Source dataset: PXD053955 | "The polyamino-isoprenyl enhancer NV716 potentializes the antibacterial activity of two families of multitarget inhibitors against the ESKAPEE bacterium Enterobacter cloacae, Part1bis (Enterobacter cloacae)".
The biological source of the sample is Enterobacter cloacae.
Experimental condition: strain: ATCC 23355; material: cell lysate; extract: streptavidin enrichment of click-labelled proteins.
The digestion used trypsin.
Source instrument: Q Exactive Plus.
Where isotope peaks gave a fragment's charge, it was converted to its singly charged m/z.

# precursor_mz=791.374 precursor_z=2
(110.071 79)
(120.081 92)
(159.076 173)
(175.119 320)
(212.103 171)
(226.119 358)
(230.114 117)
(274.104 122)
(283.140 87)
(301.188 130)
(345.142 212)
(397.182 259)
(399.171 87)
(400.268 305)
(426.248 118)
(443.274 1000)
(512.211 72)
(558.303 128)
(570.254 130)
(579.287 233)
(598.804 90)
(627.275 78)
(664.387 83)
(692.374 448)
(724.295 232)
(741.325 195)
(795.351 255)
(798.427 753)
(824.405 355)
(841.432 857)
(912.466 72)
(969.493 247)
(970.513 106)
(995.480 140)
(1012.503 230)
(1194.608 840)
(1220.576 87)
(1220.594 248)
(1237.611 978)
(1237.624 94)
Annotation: 175.119 y1 +R; 443.274 y3 +PK[+43.0058]; 558.303 y4 +D; 841.432 y6 +PW; 1012.503 y8 +GN; 1237.611 y10 +PQ; 159.076 b2 +AS; 230.114 b3 +A; 345.142 b4 +D; 570.254 b6 +PQ; 627.275 b7 +G; 741.325 b8 +N; 426.248 y3-NH3; 824.405 y6-NH3; 995.480 y8-NH3; 1220.576 y10-NH3; 212.103 b3-H2O; 724.295 b8-NH3; 226.119 internal PQ; 274.104 internal SAD; 283.140 internal PQG; 397.182 internal PQGN; 399.171 internal PWD
Suggested sequence: ASADPQGNPWDPK[+43.0058]R
P(correct): 90%
Molecular formula: C67H100N22O23
Theoretical neutral mass: 1580.7332 Da
Explained intensity: 61%
Bond coverage: 9 of 13
Measured neutral mass: 1580.733 Da